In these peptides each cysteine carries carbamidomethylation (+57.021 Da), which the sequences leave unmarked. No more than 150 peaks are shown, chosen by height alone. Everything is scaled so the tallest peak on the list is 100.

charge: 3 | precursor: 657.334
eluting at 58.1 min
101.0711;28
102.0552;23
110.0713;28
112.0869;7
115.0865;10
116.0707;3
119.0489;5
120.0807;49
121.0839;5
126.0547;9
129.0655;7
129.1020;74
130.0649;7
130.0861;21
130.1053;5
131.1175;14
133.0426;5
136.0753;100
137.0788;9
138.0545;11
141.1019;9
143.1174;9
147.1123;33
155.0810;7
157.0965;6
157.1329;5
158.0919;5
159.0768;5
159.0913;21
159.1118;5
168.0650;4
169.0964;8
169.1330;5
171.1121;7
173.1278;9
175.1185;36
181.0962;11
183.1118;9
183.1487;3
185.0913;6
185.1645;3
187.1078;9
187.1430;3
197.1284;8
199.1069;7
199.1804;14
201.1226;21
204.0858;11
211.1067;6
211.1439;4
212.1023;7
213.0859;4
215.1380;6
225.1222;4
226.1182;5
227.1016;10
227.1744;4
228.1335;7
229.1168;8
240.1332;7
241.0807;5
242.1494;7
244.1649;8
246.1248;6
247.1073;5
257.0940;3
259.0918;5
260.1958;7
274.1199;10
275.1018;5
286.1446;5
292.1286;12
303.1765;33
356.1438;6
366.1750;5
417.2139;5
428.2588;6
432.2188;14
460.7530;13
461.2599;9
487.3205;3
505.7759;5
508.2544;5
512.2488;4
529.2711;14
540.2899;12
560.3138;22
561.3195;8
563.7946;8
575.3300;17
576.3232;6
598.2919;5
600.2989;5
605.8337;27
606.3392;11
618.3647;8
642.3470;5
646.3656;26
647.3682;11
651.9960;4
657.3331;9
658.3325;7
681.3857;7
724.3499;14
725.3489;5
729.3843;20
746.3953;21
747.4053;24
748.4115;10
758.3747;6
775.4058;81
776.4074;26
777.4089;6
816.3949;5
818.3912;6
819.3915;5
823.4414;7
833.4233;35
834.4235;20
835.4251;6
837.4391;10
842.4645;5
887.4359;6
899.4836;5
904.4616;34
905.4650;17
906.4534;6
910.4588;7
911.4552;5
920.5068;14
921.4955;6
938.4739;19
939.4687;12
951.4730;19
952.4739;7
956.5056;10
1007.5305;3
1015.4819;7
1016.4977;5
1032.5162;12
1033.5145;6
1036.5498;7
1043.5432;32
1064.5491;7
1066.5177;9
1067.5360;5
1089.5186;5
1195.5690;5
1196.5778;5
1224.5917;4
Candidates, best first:
#1 RLGTFAEYQASWKEQR 0.99
PTMs: none | Calculated monoisotopic mass: 1968.9806 Da | Bond coverage: 12 of 15 | Protein match: Protein Shroom2 (SHROOM2, Q13796) | Protein positions: 869-884 | Organism: Homo sapiens | Measured neutral mass: 1968.980 Da
Annotated peaks:
175.1185 y1 +R
303.1765 y2 +Q
432.2188 y3 +E
560.3138 y4 +K
746.3953 y5 +W
833.4233 y6 +S
417.2139 y6²⁺
904.4616 y7 +A
1032.5162 y8 +Q
1195.5690 y9 +Y
598.2919 y9²⁺
428.2588 b4
575.3300 b5 +F
646.3656 b6 +A
775.4058 b7 +E
938.4739 b8 +Y
1066.5177 b9 +Q
1224.5917 b11 +AS
158.0919 y1-NH3
816.3949 y6-NH3
887.4359 y7-NH3
1015.4819 y8-NH3
508.2544 y8-NH3²⁺
758.3747 b7-NH3
657.3331 prec³⁺
101.0711 immonium Q
102.0552 immonium E
112.0869 immonium R-NH3
120.0807 immonium F
136.0753 immonium Y
159.0913 immonium W
121.0839 immonium F 13C
137.0788 immonium Y 13C
561.3195 y4 13C
647.3682 b6 13C
776.4074 b7 13C
777.4089 b7 13C2
834.4235 y6 13C
835.4251 y6 13C2
905.4650 y7 13C
1033.5145 y8 13C
1196.5778 y9 13C

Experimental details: Source organism: Homo sapiens. Sample details: strain: ZR-75-1; material: cultured breast cancer cells; health: breast carcinoma cell line; method: label-free LC-MS/MS, Q Exactive. The peptides come from proteins digested with trypsin. Frag. method: HCD.